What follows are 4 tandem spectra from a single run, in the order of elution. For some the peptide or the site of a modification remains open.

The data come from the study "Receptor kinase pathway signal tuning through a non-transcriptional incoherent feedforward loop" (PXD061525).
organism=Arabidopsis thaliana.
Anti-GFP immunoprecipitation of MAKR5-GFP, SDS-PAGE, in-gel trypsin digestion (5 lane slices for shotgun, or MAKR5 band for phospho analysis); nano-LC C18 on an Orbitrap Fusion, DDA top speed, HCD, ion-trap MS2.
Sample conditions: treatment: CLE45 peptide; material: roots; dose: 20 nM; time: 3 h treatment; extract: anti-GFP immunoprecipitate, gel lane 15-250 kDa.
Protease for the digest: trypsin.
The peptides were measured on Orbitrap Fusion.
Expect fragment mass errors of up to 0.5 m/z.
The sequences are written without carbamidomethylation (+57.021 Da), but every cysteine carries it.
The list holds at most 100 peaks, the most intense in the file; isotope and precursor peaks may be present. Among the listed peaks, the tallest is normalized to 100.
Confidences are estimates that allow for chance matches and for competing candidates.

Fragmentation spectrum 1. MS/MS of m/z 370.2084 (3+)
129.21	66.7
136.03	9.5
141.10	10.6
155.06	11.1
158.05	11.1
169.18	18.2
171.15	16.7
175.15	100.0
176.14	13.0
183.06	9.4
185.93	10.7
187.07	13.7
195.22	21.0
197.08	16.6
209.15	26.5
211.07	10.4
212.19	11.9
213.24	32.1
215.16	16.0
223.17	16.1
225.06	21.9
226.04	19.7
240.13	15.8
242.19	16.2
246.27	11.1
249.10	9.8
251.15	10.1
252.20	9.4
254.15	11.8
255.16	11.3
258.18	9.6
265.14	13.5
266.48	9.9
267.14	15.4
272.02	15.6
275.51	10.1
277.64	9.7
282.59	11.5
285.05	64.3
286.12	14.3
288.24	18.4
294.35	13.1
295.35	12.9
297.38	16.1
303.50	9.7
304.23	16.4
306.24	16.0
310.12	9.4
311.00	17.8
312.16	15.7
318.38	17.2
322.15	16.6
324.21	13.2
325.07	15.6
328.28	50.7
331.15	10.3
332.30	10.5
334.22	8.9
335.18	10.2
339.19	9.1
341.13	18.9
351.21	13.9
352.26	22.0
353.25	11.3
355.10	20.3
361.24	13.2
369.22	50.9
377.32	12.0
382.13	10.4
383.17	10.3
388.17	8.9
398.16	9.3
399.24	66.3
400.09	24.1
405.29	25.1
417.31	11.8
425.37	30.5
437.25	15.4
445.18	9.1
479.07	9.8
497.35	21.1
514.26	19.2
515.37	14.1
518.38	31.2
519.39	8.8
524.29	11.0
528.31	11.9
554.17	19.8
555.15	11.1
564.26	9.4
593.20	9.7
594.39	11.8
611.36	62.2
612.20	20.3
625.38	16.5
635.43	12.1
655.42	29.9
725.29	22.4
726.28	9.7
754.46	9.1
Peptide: KEPVHLTER
Probability correct: 0.90
Molecular formula: C48H81N15O15 | Calculated mass: 1107.6037 Da | Neutral mass: 1107.603 Da | Stretches of unproven order: K1-E2
Fragment matches:
- y(1), 175.15
- b(2), 258.18
- y(2), 304.23
- y(5) 2+, 328.28
- y(3), 405.29
- y(4), 518.38
- y(4) isotope, 519.39
- y(5), 655.42
- y(6), 754.46

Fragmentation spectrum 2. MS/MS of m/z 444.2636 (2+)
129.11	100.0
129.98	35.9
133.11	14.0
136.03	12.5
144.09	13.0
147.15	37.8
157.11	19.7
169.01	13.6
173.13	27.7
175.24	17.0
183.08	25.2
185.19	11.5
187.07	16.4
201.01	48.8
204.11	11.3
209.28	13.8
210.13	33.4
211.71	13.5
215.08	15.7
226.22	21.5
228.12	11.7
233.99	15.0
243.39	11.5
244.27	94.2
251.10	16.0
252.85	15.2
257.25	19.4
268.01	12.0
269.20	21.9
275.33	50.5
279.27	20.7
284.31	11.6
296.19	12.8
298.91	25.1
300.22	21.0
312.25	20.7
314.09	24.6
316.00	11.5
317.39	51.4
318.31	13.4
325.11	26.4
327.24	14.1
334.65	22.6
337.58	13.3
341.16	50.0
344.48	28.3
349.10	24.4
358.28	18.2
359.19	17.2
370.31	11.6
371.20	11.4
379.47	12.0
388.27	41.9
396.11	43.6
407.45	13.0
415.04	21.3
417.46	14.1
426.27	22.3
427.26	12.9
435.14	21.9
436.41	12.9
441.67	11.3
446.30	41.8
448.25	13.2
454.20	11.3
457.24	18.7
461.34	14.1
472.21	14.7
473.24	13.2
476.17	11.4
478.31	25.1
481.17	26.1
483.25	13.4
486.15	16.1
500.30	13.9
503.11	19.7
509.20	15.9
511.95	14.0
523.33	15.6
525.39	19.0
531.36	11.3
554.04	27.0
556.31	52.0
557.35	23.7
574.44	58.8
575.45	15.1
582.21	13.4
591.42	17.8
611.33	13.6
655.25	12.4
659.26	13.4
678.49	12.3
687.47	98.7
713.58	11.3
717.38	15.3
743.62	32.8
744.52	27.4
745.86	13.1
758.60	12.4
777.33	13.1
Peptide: no reliable match
Neutral mass: 886.513 Da

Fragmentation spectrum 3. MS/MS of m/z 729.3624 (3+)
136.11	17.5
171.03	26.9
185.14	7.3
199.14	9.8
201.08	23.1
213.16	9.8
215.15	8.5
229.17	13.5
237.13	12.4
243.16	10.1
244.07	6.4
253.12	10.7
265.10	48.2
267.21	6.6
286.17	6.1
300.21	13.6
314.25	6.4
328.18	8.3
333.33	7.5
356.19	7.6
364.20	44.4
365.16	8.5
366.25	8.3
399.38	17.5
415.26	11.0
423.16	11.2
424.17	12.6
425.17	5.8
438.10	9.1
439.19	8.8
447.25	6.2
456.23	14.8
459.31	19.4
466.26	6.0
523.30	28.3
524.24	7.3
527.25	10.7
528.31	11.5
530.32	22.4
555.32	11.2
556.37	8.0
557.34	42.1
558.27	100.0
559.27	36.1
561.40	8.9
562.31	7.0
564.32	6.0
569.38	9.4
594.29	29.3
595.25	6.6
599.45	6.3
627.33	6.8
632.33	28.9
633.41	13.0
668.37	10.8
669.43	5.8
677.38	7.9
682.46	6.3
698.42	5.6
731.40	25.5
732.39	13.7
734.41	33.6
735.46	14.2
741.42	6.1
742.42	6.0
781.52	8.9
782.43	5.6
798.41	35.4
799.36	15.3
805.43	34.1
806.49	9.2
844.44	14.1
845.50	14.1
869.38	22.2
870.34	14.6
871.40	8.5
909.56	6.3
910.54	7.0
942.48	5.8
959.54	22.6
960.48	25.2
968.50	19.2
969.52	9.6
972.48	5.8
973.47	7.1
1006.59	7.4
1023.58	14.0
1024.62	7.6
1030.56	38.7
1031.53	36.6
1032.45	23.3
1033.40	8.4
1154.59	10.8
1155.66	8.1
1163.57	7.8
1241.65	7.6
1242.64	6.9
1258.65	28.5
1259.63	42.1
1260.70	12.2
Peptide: VLNEVLLQNMYAGFAGSM[Oxidation]GR
Probability correct: 0.99
Molecular formula: C95H152N26O29S2 | Calculated mass: 2185.0660 Da | Neutral mass: 2185.065 Da | Stretches of unproven order: V1-L2, N3-E4, S17-R20
Fragment matches:
- Y immonium, 136.11
- a(2), 185.14
- b(2), 213.16
- y(2)-NH3, 215.15
- b(4), 456.23
- y(4), 466.26
- y(5), 523.30
- y(5) isotope, 524.24
- b(5), 555.32
- y(6), 594.29
- y(6) isotope, 595.25
- b(6), 668.37
- b(6) isotope, 669.43
- y(7), 741.42
- b(7), 781.52
- b(7) isotope, 782.43
- y(8), 798.41
- y(8) isotope, 799.36
- y(9), 869.38
- y(9) isotope, 870.34
- b(8), 909.56
- b(9), 1023.58
- b(9) isotope, 1024.62
- b(10), 1154.59
- b(10) isotope, 1155.66
- y(11), 1163.57

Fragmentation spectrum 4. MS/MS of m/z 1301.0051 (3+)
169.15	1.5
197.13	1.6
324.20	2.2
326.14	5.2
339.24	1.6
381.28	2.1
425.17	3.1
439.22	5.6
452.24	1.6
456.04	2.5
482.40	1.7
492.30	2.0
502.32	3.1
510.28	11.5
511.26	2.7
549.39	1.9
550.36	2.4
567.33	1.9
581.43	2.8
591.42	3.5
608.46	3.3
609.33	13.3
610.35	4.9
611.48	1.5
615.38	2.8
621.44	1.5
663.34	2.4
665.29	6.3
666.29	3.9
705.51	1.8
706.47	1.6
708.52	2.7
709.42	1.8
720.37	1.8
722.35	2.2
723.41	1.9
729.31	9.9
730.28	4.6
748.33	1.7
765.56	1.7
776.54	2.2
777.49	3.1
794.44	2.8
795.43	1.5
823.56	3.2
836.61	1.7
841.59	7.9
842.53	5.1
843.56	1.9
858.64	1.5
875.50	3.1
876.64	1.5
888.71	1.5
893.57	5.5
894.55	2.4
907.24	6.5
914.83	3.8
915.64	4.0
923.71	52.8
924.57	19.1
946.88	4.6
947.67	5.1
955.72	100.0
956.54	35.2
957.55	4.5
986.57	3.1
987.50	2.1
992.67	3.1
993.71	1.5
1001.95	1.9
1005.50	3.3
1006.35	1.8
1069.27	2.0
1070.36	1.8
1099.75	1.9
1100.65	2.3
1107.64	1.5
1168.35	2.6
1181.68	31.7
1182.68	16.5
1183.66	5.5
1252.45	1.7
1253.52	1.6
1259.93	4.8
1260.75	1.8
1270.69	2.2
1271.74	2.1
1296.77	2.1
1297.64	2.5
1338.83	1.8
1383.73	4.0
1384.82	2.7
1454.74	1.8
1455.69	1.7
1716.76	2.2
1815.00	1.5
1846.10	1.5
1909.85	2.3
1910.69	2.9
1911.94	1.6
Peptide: GVQPLLDAVVDYLPSPVEVPPM[Oxidation]NGTDPENPEITIIR
Probability correct: 0.98
Molecular formula: C174H278N42O57S | Calculated mass: 3899.9867 Da | Neutral mass: 3899.993 Da | Stretches of unproven order: G1-L6, D7-A8, P14-V19, P20-T25, P27-N29, P30-E31, T33-R36
Fragment matches:
- y(4), 502.32
- b(6), 608.46
- y(5), 615.38
- b(8)-H2O, 776.54
- b(8)-NH3, 777.49
- b(8), 794.44
- b(8) isotope, 795.43
- y(7)-H2O, 823.56
- y(7), 841.59
- y(7) isotope, 842.53
- b(9)-H2O, 875.50
- b(9)-H2O isotope, 876.64
- b(9), 893.57
- b(9) isotope, 894.55
- y(8) or y(17) 2+, 955.72
- b(10), 992.67
- b(10) isotope, 993.71
- b(11), 1107.64
- y(10), 1181.68
- y(10) isotope, 1182.68
- y(23) 2+, 1259.93
- b(12), 1270.69
- b(12) isotope, 1271.74
- y(11), 1296.77
- b(13), 1383.73
- b(13) isotope, 1384.82
- y(17), 1909.85
- y(17) isotope, 1910.69